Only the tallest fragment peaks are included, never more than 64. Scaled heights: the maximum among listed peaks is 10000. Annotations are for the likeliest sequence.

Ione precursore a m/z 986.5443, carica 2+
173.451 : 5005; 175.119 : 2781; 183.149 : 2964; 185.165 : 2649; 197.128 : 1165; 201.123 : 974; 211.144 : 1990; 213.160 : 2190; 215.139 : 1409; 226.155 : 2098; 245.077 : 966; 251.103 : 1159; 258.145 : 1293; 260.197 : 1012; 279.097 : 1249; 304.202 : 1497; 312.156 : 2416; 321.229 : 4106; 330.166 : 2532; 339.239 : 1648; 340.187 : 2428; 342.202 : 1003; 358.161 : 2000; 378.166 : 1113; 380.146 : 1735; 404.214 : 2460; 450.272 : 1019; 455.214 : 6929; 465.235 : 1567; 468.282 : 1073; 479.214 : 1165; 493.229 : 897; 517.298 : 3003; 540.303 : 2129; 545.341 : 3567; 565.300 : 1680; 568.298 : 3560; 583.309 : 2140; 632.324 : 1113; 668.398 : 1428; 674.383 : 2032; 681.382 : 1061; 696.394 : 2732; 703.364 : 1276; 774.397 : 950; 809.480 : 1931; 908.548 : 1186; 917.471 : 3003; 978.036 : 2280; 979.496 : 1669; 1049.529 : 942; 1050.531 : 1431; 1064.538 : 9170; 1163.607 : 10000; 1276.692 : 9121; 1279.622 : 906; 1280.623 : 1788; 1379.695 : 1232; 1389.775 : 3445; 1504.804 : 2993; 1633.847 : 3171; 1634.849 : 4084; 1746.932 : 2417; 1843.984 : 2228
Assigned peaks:
| m/z | ion |
|---|---|
| 175.12 | y_1 |
| 183.15 | internal PL-28 |
| 185.17 | internal IV-28 |
| 197.13 | internal TI-18 |
| 201.12 | internal VT |
| 211.14 | internal PL |
| 213.16 | internal IV |
| 215.14 | internal TI |
| 226.16 | b_2 |
| 245.08 | internal ED |
| 258.15 | internal GVT |
| 321.23 | b_3-18 |
| 339.24 | b_3 |
| 340.19 | internal PLE |
| 342.20 | internal DII |
| 358.16 | internal LED |
| 450.27 | b_4-18 |
| 455.21 | internal PLED |
| 468.28 | b_4 |
| 545.34 | y_5 |
| 565.30 | b_5-18 |
| 568.30 | internal PLEDI |
| 583.31 | b_5 |
| 668.40 | a_6 |
| 674.38 | y_6 |
| 681.38 | internal PLEDII |
| 696.39 | b_6 |
| 809.48 | b_7 |
| 908.55 | b_8 |
| 917.47 | y_8 |
| 978.04 | p-17^2 |
| 1064.54 | y_9 |
| 1163.61 | y_10 |
| 1276.69 | y_11 |
| 1389.78 | y_12 |
| 1504.80 | y_13 |
| 1633.85 | y_14 |
| 1634.85 | y_14 iso1 |
| 1746.93 | y_15 |
| 1843.98 | y_16 |
Sequence: KPLEDIIVFNEEGVTIR
Conf.: secure
Mods: none | Calculated monoisotopic mass: 1971.0677 Da | Explained intensity: 74% | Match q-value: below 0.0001 | Source protein: OmpA family protein (ompF, D5RC11) | Protein positions: 47-63 | Residues whose order the peaks leave open: N10-E11, G13-I16

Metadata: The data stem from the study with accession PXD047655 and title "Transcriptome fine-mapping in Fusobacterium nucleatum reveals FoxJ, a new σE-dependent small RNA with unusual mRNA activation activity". Sample: Fusobacterium nucleatum subsp. nucleatum ATCC 23726. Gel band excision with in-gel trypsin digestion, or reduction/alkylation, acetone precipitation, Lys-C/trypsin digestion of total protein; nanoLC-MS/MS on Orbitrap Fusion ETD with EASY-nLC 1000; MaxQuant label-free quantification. The sample: strain: ATCC 23726; material: cells; genome: NZ_CP028109.1. Protease for the digest: trypsin. Data were collected with HCD fragmentation on Orbitrap Fusion.